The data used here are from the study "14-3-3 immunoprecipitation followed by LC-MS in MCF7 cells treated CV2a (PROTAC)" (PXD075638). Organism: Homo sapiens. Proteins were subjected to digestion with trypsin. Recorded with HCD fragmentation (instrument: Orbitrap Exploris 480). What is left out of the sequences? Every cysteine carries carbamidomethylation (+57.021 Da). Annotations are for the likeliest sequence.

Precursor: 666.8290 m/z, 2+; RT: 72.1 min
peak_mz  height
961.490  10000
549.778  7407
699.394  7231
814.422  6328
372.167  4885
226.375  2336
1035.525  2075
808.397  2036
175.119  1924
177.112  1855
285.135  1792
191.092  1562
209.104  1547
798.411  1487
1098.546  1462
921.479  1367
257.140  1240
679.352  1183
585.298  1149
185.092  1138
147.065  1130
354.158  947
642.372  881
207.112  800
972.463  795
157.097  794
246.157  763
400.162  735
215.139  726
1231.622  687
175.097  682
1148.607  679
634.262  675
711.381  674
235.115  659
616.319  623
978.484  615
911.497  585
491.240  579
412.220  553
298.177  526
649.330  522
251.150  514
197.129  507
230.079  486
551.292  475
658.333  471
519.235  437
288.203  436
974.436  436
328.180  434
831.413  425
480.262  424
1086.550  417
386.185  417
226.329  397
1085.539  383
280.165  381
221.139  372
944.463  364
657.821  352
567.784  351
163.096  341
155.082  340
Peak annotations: int GP 155.082 | y1 175.119 | a2 207.112 | int AH 209.104 | y2 246.157 | int HF-CO 257.140 | int HF 285.135 | b3-H2O 354.158 | b3 372.167 | int HFD 400.162 | a4 491.240 | b4 519.235 | y9^2 549.778 | y10^2 585.298 | b5 634.262 | y5 642.372 | p-H2O^2 657.821 | y6 699.394 | y7 814.422 | y8-NH3 944.463 | y8 961.490 | y9 1098.546
Call: YAHFDGPWIAR
P(correct): 0.99
Theoretical neutral mass: 1331.6411 Da | Error: +1.8 ppm | Explained intensity: 61% | Cleavages seen: 8 of 10 | Species: Homo sapiens | Order taken from the database: P7-I9